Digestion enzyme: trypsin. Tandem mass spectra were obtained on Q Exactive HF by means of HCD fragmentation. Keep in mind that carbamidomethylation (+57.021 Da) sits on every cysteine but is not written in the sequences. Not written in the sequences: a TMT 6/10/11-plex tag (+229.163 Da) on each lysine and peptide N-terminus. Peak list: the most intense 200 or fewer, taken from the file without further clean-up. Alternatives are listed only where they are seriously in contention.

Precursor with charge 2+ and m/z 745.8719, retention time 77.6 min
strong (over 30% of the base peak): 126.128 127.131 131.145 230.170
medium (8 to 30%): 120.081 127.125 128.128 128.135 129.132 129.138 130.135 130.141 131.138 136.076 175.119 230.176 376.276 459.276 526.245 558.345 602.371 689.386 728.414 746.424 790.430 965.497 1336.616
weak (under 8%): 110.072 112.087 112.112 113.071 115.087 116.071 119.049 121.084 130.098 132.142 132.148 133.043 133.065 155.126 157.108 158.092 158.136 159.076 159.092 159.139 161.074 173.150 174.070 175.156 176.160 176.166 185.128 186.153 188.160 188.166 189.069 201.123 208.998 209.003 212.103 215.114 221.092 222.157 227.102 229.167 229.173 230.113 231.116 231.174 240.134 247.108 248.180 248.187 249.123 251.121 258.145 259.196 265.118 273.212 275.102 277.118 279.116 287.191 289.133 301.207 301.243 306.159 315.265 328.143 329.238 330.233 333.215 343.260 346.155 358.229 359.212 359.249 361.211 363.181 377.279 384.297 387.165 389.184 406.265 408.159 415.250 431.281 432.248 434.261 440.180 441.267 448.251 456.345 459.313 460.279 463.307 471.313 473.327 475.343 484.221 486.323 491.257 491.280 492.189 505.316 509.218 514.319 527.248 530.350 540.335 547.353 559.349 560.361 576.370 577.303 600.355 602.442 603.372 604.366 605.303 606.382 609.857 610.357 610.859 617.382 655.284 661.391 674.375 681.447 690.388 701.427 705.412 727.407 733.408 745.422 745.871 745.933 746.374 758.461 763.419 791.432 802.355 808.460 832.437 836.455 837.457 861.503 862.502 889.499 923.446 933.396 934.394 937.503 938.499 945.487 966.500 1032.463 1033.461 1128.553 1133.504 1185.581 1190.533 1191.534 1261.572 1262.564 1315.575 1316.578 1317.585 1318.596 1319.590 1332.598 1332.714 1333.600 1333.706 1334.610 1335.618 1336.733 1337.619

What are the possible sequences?
AGTVMFEYGMR
P(correct): 99%
Lower-ranked matches: none

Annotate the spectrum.
175.119 (y1+); 306.159 (y2+); 363.181 (y3+); 526.245 (y4+); 655.284 (y5+); 328.143 (y5++); 802.355 (y6+); 933.396 (y7+); 1032.463 (y8+); 1133.504 (y9+); 1190.533 (y10+); 301.207 (b1+); 358.229 (b2+); 459.276 (b3+); 558.345 (b4+); 689.386 (b5+); 836.455 (b6+); 965.497 (b7+); 1128.553 (b8+); 1185.581 (b9+); 157.108 (y1-H2O+); 158.092 (y1-NH3+); 289.133 (y2-NH3+); 346.155 (y3-NH3+); 509.218 (y4-NH3+); 441.267 (b3-H2O+); 540.335 (b4-H2O+); 273.212 (a1+); 330.233 (a2+); 431.281 (a3+); 530.350 (a4+); 661.391 (a5+); 808.460 (a6+); 937.503 (a7+); 745.871 (parent++); 240.134 (internal-GTV-H2O); 258.145 (internal-GTV); 389.184 (internal-GTVM); 408.159 (internal-MFE); 440.180 (internal-FEY); 112.087 (imm. R-NH3); 120.081 (imm. F); 136.076 (imm. Y); 230.170 (cleaved tag); 126.128 (reporter); 127.125 (reporter); 127.131 (reporter); 128.128 (reporter); 128.135 (reporter); 129.132 (reporter); 129.138 (reporter); 130.135 (reporter); 130.141 (reporter); 131.138 (reporter); 131.145 (reporter); 121.084 (imm. F iso1); 132.142 (reporter iso1); 132.148 (reporter iso1); 231.174 (cleaved tag iso1); 460.279 (b3+ iso1); 527.248 (y4+ iso1); 559.349 (b4+ iso1); 690.388 (b5+ iso1); 746.374 (parent++ iso1); 837.457 (b6+ iso1); 934.394 (y7+ iso1); 938.499 (a7+ iso1); 966.500 (b7+ iso1); 1033.461 (y8+ iso1); 1191.534 (y10+ iso1)

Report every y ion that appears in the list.
y1, y2, y3, y4, y5, y6, y7, y8, y9 and y10.